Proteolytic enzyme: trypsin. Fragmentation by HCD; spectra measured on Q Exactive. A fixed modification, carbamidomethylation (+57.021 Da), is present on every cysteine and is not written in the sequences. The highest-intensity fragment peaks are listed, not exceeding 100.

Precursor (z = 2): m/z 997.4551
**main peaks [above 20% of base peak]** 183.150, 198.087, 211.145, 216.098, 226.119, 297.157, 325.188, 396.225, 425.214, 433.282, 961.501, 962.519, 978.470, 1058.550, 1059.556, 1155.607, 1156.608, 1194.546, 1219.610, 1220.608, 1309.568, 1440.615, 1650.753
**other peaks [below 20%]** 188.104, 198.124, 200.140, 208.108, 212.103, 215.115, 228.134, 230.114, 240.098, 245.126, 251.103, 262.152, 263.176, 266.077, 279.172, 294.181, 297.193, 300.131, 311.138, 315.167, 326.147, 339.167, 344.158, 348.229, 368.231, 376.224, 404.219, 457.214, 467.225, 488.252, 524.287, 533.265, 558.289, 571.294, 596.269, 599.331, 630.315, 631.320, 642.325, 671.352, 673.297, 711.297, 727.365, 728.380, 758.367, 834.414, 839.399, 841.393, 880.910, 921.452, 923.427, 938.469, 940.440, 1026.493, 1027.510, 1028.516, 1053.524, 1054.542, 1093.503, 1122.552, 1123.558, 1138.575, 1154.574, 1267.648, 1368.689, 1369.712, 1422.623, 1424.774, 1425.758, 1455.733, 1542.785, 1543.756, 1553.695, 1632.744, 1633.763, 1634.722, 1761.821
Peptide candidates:
1. NTQPIMDTDGSYFVYS(+27.99)K	90%
Mods: formylation on S16; Formula: C88H128N20O31S; Matched intensity: 33%; Bond coverage: 14 of 16; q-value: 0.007; Precursor neutral mass: 1992.896 Da; Residues whose order the peaks leave open: Y15-K17
Marked peaks: {"188.104": "a2", "198.087": "b2-18", "216.098": "b2", "326.147": "b3-18", "344.158": "b3", "425.214": "y3", "457.214": "internal PIMD", "524.287": "y4", "671.352": "y5", "673.297": "internal PIMDTD", "834.414": "y6", "880.910": "y15-18^2", "921.452": "y7", "940.440": "y16^2", "978.470": "y8", "1093.503": "y9", "1194.546": "y10", "1309.568": "y11", "1422.623": "y12-18", "1440.615": "y12", "1553.695": "y13", "1632.744": "y14-18", "1650.753": "y14", "1761.821": "y15-17"}